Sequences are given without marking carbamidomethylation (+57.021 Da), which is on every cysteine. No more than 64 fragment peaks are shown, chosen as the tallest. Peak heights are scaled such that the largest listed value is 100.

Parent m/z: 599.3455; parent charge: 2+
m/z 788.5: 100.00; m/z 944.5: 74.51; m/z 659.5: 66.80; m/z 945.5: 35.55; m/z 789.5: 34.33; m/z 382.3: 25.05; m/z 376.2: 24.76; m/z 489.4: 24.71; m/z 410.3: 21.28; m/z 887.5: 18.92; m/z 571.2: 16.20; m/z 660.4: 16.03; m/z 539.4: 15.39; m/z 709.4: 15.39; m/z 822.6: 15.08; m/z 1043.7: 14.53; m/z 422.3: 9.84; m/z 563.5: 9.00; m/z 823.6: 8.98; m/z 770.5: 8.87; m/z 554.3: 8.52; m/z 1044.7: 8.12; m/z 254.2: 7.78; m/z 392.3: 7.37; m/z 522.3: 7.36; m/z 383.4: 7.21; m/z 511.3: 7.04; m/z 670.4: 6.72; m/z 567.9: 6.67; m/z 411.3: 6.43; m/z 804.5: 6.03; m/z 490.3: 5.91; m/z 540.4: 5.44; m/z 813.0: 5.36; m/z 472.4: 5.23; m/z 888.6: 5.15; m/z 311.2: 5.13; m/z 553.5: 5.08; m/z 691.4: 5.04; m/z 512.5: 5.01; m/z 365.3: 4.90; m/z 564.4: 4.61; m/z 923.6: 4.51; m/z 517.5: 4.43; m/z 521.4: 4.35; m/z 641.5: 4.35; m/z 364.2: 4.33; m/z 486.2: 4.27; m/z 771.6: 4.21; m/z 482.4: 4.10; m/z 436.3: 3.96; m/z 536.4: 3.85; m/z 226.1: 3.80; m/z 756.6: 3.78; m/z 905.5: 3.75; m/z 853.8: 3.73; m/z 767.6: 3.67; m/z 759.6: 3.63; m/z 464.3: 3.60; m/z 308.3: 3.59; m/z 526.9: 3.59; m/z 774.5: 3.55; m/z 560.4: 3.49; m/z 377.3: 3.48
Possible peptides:
1. GPVGVEGLLTQK (confident, 99%)
Molecular formula: C53H92N14O17 | Precursor error: -0.0 ppm | Matched intensity: 80% | Cleavages seen: 8 of 11 | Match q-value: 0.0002 | Protein: Delta-1-pyrroline-5-carboxylate synthase (TCDM_02659, V5B5L8) | Protein positions: 702-713 | Protein's organism: Trypanosoma cruzi | Precursor neutral mass: 1196.676 Da | Order not shown by the fragments: G1-P2, G7-L8, Q11-K12
Ion assignments: y7+ at 788.5; y9+ at 944.5; y6+ at 659.5; y9+ 13C at 945.5; y7+ 13C at 789.5; a5+ at 382.3; y3+ at 376.2; y4+ at 489.4; b5+ at 410.3; y8+ at 887.5; y6+ 13C at 660.4; b6+ at 539.4; b8+ at 709.4; b9+ at 822.6; y10+ at 1043.7; b9+ 13C at 823.6; y7-H2O+ at 770.5; y10+ 13C at 1044.7; b3+ at 254.2; b5-H2O+ at 392.3; a6+ at 511.3; b5+ 13C at 411.3; b9-H2O+ at 804.5; y4+ 13C at 490.3; b6+ 13C at 540.4; y8+ 13C at 888.6; b4+ at 311.2; b8-H2O+ at 691.4; b10+ at 923.6; b6-H2O+ at 521.4; y6-H2O+ at 641.5; y7-H2O+ 13C at 771.6; a3+ at 226.1; b10-H2O+ at 905.5; y3+ 13C at 377.3

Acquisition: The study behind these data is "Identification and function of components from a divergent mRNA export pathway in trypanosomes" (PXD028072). Taxonomy: Trypanosoma cruzi Dm28c. Sample conditions: strain: Dm28c; genotype: wild type. The proteins underwent trypsin digestion. What were the spectra measured on? LTQ Orbitrap XL ETD. Fragment m/z values are accurate only to about 0.5.